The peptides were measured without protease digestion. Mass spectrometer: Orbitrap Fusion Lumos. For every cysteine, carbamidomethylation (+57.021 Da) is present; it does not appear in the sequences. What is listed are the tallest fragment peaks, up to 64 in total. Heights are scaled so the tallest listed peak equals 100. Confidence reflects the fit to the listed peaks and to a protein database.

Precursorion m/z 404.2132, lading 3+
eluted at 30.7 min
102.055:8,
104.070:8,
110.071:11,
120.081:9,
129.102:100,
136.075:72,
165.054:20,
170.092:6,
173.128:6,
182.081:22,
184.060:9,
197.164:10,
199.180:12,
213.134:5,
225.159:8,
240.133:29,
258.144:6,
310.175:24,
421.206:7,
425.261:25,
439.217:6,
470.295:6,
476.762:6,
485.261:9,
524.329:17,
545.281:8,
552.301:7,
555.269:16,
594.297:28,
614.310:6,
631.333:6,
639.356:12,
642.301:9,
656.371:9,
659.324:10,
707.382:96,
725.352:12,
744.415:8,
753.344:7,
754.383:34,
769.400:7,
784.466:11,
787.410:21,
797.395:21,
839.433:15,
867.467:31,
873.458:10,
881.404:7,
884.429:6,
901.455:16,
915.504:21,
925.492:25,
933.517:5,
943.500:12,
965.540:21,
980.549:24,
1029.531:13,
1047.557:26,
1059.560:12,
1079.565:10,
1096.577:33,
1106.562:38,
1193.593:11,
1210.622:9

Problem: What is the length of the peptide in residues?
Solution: Residue count: 9.

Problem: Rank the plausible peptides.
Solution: NMRKELEKY (99%)

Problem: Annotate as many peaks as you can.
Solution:
immonium E	102.06
immonium Y	136.08
y1	182.08
y2	310.18
y3-H2O	421.21
y3	439.22
MRKE internal	545.28
y4	552.30
a5	631.33
b5-NH3	642.30
b5	659.32
a7	873.46
b7-NH3	884.43
b7	901.46
y7	965.54
y8	1096.58
precursor	1210.62

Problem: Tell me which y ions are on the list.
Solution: y1, y2, y3, y4, y7 and y8.

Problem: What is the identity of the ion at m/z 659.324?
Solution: At m/z 659.324: b5, corresponding to the first 5 residues (NMRKE), charge 1+.

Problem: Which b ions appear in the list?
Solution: b5 and b7.